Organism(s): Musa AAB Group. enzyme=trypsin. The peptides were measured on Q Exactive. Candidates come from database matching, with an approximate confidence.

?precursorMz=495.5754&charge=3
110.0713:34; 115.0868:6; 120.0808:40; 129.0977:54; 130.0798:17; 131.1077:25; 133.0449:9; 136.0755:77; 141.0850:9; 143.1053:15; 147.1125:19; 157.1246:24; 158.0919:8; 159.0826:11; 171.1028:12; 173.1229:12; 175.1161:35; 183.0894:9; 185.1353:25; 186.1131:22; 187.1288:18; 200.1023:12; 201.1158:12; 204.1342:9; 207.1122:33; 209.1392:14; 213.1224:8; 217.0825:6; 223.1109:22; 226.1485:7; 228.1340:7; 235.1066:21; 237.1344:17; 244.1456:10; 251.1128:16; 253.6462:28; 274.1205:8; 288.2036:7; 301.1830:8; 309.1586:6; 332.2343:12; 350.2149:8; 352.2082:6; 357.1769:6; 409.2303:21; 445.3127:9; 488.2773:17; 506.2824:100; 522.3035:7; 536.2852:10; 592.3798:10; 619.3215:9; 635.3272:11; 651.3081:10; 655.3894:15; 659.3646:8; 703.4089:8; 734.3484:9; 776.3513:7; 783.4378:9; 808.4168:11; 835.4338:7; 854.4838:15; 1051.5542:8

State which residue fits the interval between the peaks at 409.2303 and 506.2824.
A residue mass of 97.0528, that of proline (P), matches the observed gap of 97.0521.

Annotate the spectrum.
175.1161 y1; 409.2303 y3; 506.2824 y4; 253.6462 y4^2+; 635.3272 y5; 835.4338 y7; 235.1066 b2; 158.0919 y1-NH3; 309.1586 y5-H2O^2+; 207.1122 a2; 110.0713 immonium H; 136.0755 immonium Y

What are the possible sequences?
YAAQTDSLEPPHR (almost certain, 99%)

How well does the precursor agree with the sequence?
We calculate m/z 495.5758, so the error is -0.8 ppm.

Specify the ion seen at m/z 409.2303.
m/z 409.2303 is labelled y3, which refers to the last 3 residues (PHR), charge 1+.

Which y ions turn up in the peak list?
y1, y3, y4, y5 and y7.

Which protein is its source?
(wild Malaysian banana) hypothetical protein (GSMUA_235810.1, A0A804KKP1, Musa acuminata), residues 161 to 173.